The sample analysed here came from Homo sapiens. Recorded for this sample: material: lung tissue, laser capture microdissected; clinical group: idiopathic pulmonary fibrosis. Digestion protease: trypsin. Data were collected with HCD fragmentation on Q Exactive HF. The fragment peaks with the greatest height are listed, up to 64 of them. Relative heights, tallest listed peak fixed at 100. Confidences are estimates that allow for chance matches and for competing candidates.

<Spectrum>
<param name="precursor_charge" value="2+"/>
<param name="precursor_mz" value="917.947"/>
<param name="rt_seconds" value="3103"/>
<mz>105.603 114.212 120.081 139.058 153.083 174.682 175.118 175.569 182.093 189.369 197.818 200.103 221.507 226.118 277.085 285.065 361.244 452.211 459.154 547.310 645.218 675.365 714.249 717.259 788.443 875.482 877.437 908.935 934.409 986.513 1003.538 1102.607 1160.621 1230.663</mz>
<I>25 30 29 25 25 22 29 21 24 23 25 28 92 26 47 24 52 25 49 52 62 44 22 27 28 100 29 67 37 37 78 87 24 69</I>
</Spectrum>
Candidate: QAEM[+15.9949]EGAVQSIQGELSK[+14.0157], 75%; or QAEM[+15.9949]EGAVQSIQGE[+14.0157]LSK, 5%
Too few site-determining ions to place the modification firmly.
From protein: Caveolae-associated protein 1 (CAVIN1, Q6NZI2) | Residues: 79-95 | Organism: Homo sapiens
Assignments (top candidate): b2-H2O+ 182.093, b2+ 200.103, int(EM[+15.9949]) 277.085, y3+ 361.244, b4-NH3+ 459.154, y5+ 547.310, b6-NH3+ 645.218, y6+ 675.365, y7+ 788.443, y8+ 875.482, parent-H2O++ 908.935, y9-NH3+ 986.513, y9+ 1003.538, y10+ 1102.607, y12+ 1230.663